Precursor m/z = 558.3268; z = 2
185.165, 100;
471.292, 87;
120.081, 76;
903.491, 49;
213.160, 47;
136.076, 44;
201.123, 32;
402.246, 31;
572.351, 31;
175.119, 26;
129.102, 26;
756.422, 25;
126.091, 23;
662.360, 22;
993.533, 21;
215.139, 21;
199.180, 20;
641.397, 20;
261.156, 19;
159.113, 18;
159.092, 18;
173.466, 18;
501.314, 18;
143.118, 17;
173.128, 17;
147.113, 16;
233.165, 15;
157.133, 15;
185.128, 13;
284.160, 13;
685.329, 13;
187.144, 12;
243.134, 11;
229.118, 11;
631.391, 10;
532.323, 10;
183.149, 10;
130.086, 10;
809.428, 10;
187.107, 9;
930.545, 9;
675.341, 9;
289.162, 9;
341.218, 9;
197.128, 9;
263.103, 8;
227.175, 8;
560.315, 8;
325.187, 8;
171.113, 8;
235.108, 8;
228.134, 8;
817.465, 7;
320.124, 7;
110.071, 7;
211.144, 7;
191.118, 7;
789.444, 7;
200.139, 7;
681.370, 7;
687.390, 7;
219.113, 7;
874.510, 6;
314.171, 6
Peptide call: VLFDGIPLNK
ID confidence: 99%
Modifications: none
Formula: C53H86N12O14
Precursor mass error: +0.4 ppm
Residues the ladder does not order: V1-L2, G5-I6, P7-L8
Annotated peaks: y1 (147.113), y2 (261.156), y4 (471.292), y6 (641.397), y7 (756.422), y8 (903.491), b2 (213.160), y1-H2O (129.102), y1-NH3 (130.086), a2 (185.165), int(FDG) (320.124), int(PLN) (325.187), F immonium (120.081)
Probably co-isolated: VHYGLDYFDGTLNR (3+, m/z 557.27): y1 (175.119), y2 (289.162), y3 (402.246), y5 (560.315), y6 (675.341), b6 (685.329)

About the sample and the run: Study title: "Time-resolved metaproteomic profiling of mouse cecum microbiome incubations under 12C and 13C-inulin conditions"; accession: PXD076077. The digesting enzyme was trypsin. The instrument in this experiment was Orbitrap Fusion; ions were fragmented by HCD.